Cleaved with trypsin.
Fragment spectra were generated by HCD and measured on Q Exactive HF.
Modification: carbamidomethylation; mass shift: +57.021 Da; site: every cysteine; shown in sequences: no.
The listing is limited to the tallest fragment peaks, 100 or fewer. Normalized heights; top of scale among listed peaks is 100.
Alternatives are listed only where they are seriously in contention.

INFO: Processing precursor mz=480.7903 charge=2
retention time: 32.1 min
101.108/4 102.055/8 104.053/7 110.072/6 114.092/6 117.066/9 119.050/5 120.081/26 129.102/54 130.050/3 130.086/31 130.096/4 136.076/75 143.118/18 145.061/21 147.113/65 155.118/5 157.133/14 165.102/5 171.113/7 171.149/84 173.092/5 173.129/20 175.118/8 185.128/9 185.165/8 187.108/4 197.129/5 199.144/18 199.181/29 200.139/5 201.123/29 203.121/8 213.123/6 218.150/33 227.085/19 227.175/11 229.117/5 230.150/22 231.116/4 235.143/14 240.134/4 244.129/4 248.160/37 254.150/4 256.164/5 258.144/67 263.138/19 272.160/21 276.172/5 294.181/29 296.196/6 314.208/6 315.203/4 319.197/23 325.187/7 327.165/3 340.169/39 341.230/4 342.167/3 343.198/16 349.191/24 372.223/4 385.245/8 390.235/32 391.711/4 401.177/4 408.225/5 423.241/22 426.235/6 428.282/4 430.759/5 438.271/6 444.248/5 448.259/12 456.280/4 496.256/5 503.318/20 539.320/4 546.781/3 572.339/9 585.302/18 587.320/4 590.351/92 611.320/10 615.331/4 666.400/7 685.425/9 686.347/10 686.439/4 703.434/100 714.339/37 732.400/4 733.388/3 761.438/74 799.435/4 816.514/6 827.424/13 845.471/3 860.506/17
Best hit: SGILSIAATK
Reliability: 99%
Next best: none close
Elemental formula: C42H77N11O14
Intensity explained: 42%
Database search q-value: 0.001
Peak assignments: y1 147.113, y2 248.160, y3 319.197, y4 390.235, y5 503.318, y6 590.351, y7 703.434, y8 816.514, b2 145.061, b3 258.144, y1-18 129.102, y1-17 130.086, y4-18 372.223, y6-18 572.339, y7-18 685.425, b3-18 240.134, a2 117.066, a3 230.150, int AAT 244.129, int SIA-18 254.150, int IAA 256.164, int SIA 272.160, int ILS-18 296.196, int ILS 314.208, int SIAA 343.198, int LSIA 385.245, K immonium 101.108